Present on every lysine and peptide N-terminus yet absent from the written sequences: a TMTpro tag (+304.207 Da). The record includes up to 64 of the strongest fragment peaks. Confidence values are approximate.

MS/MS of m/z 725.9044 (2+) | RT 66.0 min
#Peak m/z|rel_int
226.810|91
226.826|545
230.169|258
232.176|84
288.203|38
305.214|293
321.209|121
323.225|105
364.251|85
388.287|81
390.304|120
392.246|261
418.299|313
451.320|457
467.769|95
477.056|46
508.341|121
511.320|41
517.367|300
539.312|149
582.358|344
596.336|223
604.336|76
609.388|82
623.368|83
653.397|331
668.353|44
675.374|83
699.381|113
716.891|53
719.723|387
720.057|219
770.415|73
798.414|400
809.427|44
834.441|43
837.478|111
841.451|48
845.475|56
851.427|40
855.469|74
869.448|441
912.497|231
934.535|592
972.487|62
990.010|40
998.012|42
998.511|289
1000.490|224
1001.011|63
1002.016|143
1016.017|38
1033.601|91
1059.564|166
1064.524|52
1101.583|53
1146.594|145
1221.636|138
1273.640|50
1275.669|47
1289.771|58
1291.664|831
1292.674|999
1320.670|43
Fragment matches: 451.320 [y1+], 582.358 [y2+], 653.397 [y3+], 855.469 [y5+], 912.497 [y6+], 1059.564 [y7+], 392.246 [b1+], 539.312 [b2+], 596.336 [b3+], 798.414 [b5+], 869.448 [b6+], 1000.490 [b7+], 364.251 [a1+], 511.320 [a2+], 770.415 [a5+], 841.451 [a6+], 716.891 [prec-H2O++], 305.214 [whole tag]
Call: SFGMAAMK - 0.99
Mods: only the fixed ones
Formula: C52[13C]14H109N11[15N]4O16S2
Calculated mass: 1449.7969 Da
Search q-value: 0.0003
Measured neutral mass: 1449.794 Da
Another precursor seems to contribute: IVPPMTGK (2+), giving 508.341 [y2+], 517.367 [b2+], 609.388 [y3+], 837.478 [y5+], 934.535 [y6+], 1033.601 [y7+]

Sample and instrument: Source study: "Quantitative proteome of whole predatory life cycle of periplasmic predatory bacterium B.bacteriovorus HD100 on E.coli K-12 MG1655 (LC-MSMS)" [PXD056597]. Organism of origin: Bdellovibrio bacteriovorus HD100. Sample details: strain: HD100 and K-12 MG1655; material: cell pellet; genotype: wild type; medium: Ca/HEPES buffer. Protease: trypsin. Instrument = Orbitrap Fusion Lumos.